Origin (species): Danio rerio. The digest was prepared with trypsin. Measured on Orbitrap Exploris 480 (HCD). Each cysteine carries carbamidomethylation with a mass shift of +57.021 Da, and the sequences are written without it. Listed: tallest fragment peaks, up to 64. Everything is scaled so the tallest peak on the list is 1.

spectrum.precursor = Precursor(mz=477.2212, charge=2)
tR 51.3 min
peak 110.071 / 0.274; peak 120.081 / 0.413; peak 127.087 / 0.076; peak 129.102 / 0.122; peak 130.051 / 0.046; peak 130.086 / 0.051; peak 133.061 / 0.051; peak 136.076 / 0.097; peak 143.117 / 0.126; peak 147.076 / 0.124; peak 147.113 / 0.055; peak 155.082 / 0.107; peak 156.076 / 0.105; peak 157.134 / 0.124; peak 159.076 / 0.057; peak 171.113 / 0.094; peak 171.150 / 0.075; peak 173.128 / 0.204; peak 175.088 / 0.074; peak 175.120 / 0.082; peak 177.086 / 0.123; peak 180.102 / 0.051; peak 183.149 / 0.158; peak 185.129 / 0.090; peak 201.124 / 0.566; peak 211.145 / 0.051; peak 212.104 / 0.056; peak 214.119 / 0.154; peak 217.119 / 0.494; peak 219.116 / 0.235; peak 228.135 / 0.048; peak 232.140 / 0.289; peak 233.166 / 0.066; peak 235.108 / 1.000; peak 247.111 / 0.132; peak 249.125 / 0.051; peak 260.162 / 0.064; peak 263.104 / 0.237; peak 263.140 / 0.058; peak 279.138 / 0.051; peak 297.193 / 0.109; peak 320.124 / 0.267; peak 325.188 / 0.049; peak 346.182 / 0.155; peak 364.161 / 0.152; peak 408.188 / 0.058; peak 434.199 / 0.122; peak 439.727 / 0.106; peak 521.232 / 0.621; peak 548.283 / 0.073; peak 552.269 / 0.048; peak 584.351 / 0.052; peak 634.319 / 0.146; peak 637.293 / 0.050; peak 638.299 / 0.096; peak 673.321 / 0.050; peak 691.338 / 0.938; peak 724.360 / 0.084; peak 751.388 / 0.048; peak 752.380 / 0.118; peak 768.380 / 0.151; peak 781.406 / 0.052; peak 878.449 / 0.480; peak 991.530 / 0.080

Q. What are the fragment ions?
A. 175.120 = y1; 232.140 = y2; 434.199 = y4; 521.232 = y5; 634.319 = y6; 691.338 = y7; 263.104 = b2; 320.124 = b3; 673.321 = y7-H2O; 235.108 = a2; 120.081 = F immonium

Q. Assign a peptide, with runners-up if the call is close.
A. DFGLSSDGR, probability 0.99